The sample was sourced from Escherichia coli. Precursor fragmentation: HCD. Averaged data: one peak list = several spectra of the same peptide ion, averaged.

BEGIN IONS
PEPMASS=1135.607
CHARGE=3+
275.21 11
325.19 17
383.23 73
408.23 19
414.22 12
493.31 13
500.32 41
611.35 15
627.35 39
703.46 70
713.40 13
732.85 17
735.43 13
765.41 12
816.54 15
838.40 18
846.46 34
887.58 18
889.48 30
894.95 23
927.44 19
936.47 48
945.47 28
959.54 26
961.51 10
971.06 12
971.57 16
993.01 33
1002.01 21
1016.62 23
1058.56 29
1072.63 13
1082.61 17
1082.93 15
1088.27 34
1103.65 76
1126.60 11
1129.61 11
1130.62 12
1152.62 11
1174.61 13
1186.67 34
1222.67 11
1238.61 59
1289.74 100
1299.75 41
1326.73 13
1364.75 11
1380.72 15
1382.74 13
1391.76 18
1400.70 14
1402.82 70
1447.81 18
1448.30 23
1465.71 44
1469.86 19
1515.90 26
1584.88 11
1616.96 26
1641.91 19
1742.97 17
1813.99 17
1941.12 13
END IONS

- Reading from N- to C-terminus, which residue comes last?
  K = lysine.

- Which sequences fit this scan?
  YLHTLHTM(+15.99)GPAPEPNLTILWSEALPIAFKK
P(correct): 0.99

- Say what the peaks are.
  275.21 [y2+], 325.19 [internal PNL], 414.22 [b3+], 493.31 [y4+], 703.46 [y6+], 732.85 [b13++], 765.41 [b6+], 816.54 [y7+], 838.40 [b15++], 887.58 [y8+], 894.95 [b16++], 936.47 [b17-H2O++], 945.47 [b17++], 971.06 [y17++], 971.57 [y17++ iso1], 993.01 [b18-H2O++], 1002.01 [b18++], 1016.62 [y9+], 1058.56 [b19++], 1103.65 [y10+], 1129.61 [precursor-H2O+++], 1174.61 [b11-CH4SO+], 1238.61 [b11+], 1289.74 [y11+], 1380.72 [y25-NH3++], 1400.70 [b13-CH4SO+], 1402.82 [y12+], 1515.90 [y13+], 1616.96 [y14+], 1941.12 [y17+]

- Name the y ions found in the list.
  y2, y4, y6, y7, y8, y9, y10, y11, y12, y13, y14 and y17.

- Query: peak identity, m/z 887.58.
  Assignment for m/z 887.58: y8+, i.e. the last 8 residues (ALPIAFKK), charge 1+.

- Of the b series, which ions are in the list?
  b3, b6, b11, b13, b15, b16, b17, b18 and b19.